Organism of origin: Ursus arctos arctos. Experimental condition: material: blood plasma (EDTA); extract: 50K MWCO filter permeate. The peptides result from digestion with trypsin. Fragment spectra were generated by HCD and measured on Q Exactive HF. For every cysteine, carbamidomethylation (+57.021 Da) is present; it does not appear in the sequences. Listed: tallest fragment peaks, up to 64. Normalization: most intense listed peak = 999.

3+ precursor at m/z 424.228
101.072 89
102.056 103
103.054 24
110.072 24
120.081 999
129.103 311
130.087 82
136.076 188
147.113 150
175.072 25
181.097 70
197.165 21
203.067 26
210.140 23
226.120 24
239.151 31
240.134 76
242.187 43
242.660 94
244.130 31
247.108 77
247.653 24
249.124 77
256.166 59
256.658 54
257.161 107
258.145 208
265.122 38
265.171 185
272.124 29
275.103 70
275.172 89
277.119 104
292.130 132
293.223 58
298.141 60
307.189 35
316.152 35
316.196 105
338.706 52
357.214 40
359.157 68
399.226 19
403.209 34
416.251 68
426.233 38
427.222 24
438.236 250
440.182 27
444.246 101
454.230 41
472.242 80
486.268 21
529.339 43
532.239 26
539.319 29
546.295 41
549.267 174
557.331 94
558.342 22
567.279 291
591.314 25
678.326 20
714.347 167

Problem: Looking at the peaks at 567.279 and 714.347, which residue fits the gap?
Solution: The step is 147.068; phenylalanine (F) has residue mass 147.068 and matches it.

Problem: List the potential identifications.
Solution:
1. LKN[+0.9840]SLFEYQK: 98%

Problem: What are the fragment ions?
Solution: 147.113 is y1 | 275.172 is y2 | 438.236 is y3 | 567.279 is y4 | 714.347 is y5 | 242.187 is b2 | 357.214 is b3 | 444.246 is b4 | 557.331 is b5 | 129.103 is y1-H2O | 130.087 is y1-NH3 | 257.161 is y2-H2O | 258.145 is y2-NH3 | 549.267 is y4-H2O | 426.233 is b4-H2O | 427.222 is b4-NH3 | 539.319 is b5-H2O | 416.251 is a4 | 529.339 is a5 | 175.072 is N[+0.9840]S-CO internal | 203.067 is N[+0.9840]S internal | 244.130 is KN[+0.9840] internal | 249.124 is FE-CO internal | 277.119 is FE internal | 292.130 is YQ internal | 298.141 is N[+0.9840]SL-H2O internal | 316.152 is N[+0.9840]SL internal | 440.182 is FEY internal | 101.072 is Imm-Q | 102.056 is Imm-E | 120.081 is Imm-F | 136.076 is Imm-Y

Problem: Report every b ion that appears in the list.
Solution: b2, b3, b4 and b5.